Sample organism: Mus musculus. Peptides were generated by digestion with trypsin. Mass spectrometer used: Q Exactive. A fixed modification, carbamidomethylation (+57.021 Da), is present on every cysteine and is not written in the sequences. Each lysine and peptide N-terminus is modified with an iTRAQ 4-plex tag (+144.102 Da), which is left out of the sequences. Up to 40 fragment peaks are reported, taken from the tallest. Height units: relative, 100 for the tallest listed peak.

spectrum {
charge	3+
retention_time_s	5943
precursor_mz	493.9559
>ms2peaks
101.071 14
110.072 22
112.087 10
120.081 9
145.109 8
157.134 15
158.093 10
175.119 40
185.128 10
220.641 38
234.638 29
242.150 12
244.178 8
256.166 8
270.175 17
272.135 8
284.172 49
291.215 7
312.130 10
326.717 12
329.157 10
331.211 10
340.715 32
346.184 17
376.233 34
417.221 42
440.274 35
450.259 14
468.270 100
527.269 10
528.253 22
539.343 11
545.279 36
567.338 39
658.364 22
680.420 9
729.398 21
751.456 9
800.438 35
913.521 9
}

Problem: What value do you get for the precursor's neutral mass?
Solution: 1478.846 Da, from (m/z − 1.00728) × 3.

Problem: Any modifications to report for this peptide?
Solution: Nope.

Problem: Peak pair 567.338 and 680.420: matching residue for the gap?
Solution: Spacing 113.082 -> leucine or isoleucine (L/I), residue mass 113.084.

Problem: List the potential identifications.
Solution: VSHVLAALQAGNR
Confidence: very strong

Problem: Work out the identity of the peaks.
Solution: y1 at 175.12 | y3 at 346.18 | y4 at 417.22 | y5 at 545.28 | y6 at 658.36 | y7 at 729.40 | y8 at 800.44 | y9 at 913.52 | b1 at 244.18 | b2 at 331.21 | b3 at 468.27 | b3²⁺ at 234.64 | b4 at 567.34 | b4²⁺ at 284.17 | b5 at 680.42 | b5²⁺ at 340.72 | b6 at 751.46 | b6²⁺ at 376.23 | y1-NH3 at 158.09 | y2-NH3 at 272.14 | y3-NH3 at 329.16 | y5-NH3 at 528.25 | b3-H2O at 450.26 | a3 at 440.27 | a4 at 539.34 | int(LA-CO) at 157.13 | int(LA) at 185.13 | int(LQ) at 242.15 | int(LAA) at 256.17 | immonium Q at 101.07 | immonium H at 110.07 | immonium R-NH3 at 112.09 | intact tag at 145.11

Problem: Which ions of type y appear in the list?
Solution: y1, y3, y4, y5, y6, y7, y8 and y9.

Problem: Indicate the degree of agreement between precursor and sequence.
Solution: Theoretical m/z 493.9553; mass error +1.3 ppm.

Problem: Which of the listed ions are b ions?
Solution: b1, b2, b3, b4, b5 and b6.

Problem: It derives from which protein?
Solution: Talin-1 (Tln1, P26039), residues 1961 to 1973.